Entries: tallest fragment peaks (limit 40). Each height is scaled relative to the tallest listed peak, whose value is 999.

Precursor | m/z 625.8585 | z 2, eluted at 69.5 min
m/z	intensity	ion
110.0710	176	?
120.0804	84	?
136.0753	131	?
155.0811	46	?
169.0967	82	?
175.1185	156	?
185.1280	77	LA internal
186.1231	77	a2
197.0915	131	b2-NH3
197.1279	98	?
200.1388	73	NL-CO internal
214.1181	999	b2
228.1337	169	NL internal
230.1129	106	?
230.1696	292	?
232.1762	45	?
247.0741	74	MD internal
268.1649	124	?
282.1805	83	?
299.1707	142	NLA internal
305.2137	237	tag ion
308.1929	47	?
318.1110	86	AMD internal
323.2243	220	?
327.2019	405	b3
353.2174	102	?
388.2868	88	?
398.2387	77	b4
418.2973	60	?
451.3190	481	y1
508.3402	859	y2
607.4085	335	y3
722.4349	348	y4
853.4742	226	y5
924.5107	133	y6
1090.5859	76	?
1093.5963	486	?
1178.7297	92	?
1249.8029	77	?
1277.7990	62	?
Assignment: VNLAMDVGK(tmtpro) (prob. 99%)
Precursor error: -0.0 ppm
Bond coverage: 7 of 8
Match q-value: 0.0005
Source protein: Pyruvate kinase PKM (Pkm, P52480)
Residues: 490-498
Stretches of unproven order: V1-N2

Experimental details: The sample is from Mus musculus. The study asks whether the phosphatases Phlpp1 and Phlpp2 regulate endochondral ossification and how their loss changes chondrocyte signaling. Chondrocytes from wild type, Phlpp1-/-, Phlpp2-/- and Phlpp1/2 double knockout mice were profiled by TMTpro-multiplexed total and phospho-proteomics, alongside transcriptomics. Conditions of this sample: material: chondrocytes; extract: total protein (unenriched); fraction: 12. Cleaved with trypsin. Measured on Orbitrap Fusion Lumos.